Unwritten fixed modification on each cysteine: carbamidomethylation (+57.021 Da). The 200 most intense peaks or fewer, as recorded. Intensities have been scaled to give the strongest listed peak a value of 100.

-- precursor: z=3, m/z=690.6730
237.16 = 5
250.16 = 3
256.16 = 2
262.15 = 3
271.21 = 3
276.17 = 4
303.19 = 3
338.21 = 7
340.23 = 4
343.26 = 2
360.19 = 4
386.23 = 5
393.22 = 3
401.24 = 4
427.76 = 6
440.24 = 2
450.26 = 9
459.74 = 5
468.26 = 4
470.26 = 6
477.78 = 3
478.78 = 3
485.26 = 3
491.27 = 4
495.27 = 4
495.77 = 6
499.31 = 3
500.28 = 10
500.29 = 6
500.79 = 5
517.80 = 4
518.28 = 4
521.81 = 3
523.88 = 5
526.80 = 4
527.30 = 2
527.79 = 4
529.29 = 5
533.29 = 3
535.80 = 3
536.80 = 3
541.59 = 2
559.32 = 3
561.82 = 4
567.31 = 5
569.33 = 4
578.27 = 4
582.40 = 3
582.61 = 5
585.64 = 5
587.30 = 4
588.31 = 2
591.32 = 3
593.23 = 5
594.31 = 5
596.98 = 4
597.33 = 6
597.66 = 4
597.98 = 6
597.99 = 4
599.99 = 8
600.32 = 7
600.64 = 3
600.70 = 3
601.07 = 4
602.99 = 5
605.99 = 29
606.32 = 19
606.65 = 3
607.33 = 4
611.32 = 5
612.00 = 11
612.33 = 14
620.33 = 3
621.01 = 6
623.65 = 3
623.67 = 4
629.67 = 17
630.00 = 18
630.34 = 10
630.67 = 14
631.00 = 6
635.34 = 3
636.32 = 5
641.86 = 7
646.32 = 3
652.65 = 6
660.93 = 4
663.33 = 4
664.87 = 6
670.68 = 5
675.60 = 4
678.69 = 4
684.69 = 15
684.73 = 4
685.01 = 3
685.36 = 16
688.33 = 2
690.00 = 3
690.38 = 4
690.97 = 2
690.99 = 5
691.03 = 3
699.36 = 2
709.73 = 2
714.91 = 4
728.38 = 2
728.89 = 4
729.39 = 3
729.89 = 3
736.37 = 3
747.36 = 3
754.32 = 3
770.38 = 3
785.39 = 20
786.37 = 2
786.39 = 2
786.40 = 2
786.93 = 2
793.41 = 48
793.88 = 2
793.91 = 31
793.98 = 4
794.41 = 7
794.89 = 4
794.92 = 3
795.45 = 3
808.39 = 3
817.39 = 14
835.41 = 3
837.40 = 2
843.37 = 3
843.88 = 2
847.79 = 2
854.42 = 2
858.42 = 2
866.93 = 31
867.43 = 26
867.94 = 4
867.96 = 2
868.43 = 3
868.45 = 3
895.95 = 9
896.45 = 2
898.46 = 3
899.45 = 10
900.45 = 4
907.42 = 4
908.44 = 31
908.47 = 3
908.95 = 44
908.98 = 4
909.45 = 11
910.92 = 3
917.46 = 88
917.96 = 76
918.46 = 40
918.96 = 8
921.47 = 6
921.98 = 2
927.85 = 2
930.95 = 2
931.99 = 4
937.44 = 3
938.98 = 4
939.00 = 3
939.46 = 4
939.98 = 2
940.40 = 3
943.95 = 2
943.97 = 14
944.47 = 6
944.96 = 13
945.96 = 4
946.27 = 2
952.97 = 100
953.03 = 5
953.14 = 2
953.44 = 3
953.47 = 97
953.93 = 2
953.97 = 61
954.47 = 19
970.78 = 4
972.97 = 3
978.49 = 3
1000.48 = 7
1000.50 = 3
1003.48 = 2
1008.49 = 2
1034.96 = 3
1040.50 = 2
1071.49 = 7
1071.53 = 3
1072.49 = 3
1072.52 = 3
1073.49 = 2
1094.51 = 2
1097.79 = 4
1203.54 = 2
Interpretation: KAADLNGDLTATREEFTAF (99%)
Mass error: -4.5 ppm
Bond coverage: 12 of 18
Organism: Homo sapiens
Assignments:
  237.16 y2+
  271.21 b3+
  338.21 y3+
  386.23 b4+
  485.26 y4+
  499.31 b5+
  500.28 b10++
  612.33 b17+++
  684.69 precursor-H2O+++
  785.39 b8+
  793.41 b15++
  866.93 b16++
  898.46 b9+
  899.45 y7+
  908.44 b17-H2O++
  917.46 b17++
  943.97 b18-H2O++
  952.97 b18++
  1000.48 y8+
  1071.49 y9+

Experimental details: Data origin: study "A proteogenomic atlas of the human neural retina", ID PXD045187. Species of origin: Homo sapiens. The sample: material: neural retina; clinical group: healthy (no visual impairment). The digesting enzyme was chymotrypsin. Measurements were performed with timsTOF Pro 2 as the instrument. Fragments were measured at unit resolution, so match them within 0.5 m/z.